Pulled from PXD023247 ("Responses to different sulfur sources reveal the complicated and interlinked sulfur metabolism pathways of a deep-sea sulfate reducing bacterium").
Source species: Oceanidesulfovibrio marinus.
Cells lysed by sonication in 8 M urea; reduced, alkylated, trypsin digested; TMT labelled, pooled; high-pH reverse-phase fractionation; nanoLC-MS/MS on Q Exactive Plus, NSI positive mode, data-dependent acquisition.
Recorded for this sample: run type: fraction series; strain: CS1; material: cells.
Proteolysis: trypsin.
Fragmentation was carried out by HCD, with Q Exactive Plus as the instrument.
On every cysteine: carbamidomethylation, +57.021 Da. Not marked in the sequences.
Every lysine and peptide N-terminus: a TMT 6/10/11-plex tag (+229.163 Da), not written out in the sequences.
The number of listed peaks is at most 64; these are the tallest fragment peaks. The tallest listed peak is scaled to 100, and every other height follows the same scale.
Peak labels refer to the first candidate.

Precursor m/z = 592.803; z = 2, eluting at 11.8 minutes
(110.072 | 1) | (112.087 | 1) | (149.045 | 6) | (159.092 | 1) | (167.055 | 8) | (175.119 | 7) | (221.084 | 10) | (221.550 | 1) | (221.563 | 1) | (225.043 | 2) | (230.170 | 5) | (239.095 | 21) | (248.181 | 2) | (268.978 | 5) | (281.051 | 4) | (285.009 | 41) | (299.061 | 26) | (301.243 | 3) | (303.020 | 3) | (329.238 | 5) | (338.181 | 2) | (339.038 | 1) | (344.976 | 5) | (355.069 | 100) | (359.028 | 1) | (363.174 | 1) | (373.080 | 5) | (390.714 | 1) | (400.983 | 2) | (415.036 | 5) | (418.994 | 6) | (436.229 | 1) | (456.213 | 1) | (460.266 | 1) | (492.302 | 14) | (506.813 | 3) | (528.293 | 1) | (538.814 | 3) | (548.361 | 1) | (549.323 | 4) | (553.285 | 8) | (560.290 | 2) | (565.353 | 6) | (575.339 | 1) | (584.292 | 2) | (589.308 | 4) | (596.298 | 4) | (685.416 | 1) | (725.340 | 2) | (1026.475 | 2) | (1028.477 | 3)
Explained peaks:
y1	175.119
y3	460.266
y4	589.308
b3	596.298
b4	725.340
b4²⁺	363.174
b5²⁺	456.213
parent-NH3²⁺	584.292
immonium H	110.072
immonium R-NH3	112.087
immonium W	159.092
tag ion	230.170
Sequences that fit:
1) NHDEWVR (prob. 90%)
Modified residues: only the fixed ones; Share of listed intensity explained: 9%; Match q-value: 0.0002; Protein match: FAD-binding protein (DQK91_10490, A0A6P1ZFW2); Species: Oceanidesulfovibrio marinus; Measured neutral mass: 1183.591 Da